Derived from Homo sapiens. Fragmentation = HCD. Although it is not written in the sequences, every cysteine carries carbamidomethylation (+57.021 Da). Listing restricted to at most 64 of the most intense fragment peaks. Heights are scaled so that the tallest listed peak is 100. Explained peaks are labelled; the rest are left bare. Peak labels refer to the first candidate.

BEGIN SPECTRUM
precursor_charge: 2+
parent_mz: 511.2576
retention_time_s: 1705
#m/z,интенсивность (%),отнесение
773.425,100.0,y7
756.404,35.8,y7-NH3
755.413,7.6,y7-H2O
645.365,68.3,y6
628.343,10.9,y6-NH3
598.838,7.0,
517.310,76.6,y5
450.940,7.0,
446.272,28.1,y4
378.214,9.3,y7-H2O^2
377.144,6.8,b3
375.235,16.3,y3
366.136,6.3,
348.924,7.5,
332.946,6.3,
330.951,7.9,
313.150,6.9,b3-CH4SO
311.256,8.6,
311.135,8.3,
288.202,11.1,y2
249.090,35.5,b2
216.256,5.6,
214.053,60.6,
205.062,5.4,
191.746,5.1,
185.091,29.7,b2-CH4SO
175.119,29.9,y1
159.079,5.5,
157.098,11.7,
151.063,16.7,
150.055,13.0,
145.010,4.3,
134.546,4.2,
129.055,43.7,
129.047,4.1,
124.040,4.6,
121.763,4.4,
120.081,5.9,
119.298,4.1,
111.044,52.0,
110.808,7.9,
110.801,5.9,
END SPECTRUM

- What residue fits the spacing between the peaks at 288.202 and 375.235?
  A gap of 87.033 fits serine (S), residue mass 87.032.

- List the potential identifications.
  TM(+15.99)QQAASLR
Posterior probability: 99%

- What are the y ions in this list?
  y1, y2, y3, y4, y5, y6 and y7.

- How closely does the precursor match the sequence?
  Error -1.5 ppm vs. calculated m/z 511.2584.